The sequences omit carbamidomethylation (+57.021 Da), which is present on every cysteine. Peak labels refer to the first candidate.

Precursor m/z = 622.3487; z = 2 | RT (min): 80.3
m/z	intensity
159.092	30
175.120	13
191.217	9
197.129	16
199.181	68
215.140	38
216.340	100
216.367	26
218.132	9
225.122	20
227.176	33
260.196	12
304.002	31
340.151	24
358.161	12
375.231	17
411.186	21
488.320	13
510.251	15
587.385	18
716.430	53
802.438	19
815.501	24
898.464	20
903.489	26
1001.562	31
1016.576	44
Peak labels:
175.12 → y1 +R
375.23 → y3 +VT
488.32 → y4 +L
587.39 → y5 +V
716.43 → y6 +E
815.50 → y7 +V
1001.56 → y9 +DA
358.16 → b3 +ELD
225.12 → b2-18
340.15 → b3-18
411.19 → b4-18
510.25 → b5-18
215.14 → a2
Peptide call: ELDAVEVLVTR
Conf.: secure, 99%
PTMs: none
Calculated monoisotopic mass: 1242.6820 Da
Intensity explained: 40%
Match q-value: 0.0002
Protein's organism: Danio rerio
Observed mass: 1242.683 Da
Stretches of unproven order: E1-L2, V9-T10

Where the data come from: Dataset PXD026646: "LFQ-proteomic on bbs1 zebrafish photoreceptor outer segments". Species sampled: Danio rerio. Proteins were subjected to digestion with trypsin. Instrument: Q Exactive HF, HCD.